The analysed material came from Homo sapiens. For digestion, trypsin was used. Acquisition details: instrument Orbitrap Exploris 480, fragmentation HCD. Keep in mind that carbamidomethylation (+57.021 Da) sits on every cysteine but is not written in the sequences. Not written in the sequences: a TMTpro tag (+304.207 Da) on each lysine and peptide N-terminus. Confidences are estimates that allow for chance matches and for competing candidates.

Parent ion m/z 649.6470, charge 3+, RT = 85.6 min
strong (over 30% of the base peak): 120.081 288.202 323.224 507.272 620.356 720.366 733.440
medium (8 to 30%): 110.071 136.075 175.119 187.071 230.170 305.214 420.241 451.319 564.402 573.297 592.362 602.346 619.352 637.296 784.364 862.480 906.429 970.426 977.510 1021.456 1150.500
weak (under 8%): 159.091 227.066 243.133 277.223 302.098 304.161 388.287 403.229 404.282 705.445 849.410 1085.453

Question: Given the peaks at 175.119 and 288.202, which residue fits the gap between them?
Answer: Here the gap is 113.083, a match for leucine or isoleucine (L/I) with its residue mass of 113.084.

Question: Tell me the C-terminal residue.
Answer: R, arginine.

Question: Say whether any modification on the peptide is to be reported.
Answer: Yes. To report: deamidation on Q5 and oxidation on M11.

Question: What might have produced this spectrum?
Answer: DSLLQ[Deamidated]DGEFSM[Oxidation]DLR
Confidence in the match: very high

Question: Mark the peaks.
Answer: {"120.081": "immonium F", "175.119": "y1", "187.071": "internal GE", "243.133": "internal LQ[Deamidated]", "288.202": "y2", "302.098": "internal Q[Deamidated]DG", "305.214": "cleaved tag", "403.229": "y3", "420.241": "b1", "507.272": "b2", "573.297": "y5-CH4SO", "592.362": "a3", "602.346": "b3-H2O", "620.356": "b3", "637.296": "y5", "705.445": "a4", "720.366": "y6-CH4SO", "733.440": "b4", "784.364": "y6", "849.410": "y7-CH4SO", "862.480": "b5", "906.429": "y8-CH4SO", "970.426": "y8", "977.510": "b6", "1021.456": "y9-CH4SO", "1085.453": "y9", "1150.500": "y10-CH4SO"}